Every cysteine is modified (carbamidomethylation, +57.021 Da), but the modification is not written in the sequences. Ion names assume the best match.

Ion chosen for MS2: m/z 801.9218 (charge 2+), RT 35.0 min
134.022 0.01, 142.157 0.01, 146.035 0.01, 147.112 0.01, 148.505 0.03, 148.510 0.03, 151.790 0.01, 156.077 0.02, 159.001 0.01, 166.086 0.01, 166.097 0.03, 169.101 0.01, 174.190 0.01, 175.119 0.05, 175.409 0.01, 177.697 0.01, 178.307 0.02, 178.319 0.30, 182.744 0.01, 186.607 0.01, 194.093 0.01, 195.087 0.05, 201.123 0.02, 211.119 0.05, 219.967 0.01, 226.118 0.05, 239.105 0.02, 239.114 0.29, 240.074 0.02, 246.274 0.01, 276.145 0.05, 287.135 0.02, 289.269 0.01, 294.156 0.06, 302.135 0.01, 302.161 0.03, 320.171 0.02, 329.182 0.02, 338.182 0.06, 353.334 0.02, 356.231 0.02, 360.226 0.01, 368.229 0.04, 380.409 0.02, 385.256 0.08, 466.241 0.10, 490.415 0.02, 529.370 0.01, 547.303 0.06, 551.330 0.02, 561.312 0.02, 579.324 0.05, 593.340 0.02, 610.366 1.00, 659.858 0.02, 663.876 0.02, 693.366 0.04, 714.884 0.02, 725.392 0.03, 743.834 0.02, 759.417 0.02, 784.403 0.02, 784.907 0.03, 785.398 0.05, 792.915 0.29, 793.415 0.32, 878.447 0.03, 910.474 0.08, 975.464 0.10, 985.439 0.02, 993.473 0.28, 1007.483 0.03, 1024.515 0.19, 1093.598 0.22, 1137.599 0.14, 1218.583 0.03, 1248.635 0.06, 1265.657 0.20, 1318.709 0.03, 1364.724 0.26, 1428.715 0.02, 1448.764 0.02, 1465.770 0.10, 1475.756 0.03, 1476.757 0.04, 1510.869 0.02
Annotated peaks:
y1 +R	175.12
y3 +PL	385.26
y5 +PQ	610.37
y6 +D	725.39
y8 +GQ	910.47
y9 +N	1024.52
y10 +L	1137.60
y11 +Q	1265.66
y12 +V	1364.72
y13 +T	1465.77
b2 +HT	239.11
b3 +V	338.18
b4 +Q	466.24
b5 +L	579.32
b6 +N	693.37
b8 +GQ	878.45
b9 +D	993.47
b11 +PQ	1218.58
b13 +PL	1428.72
y3-NH3	368.23
y5-NH3	593.34
y9-NH3	1007.48
y11-NH3	1248.64
b3-H2O	320.17
b5-H2O	561.31
b9-H2O	975.46
a2	211.12
a5	551.33
precursor-H2O²⁺	792.92
int(TV)	201.12
int(PQ)	226.12
int(TVQ)	329.18
precursor-H2O²⁺ M+1	793.42
Best candidate: HTVQLNGQDPQPLR
Estimated confidence: very high, 99%
Modifications: none
Formula: C68H111N23O22
Share of listed intensity explained: 72%
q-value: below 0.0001
Residues the ladder does not order: G7-Q8, P10-Q11, P12-L13

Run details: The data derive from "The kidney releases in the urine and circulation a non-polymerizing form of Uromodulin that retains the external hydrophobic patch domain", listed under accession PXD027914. Proteolytic enzyme: trypsin. Fragmentation was carried out by HCD.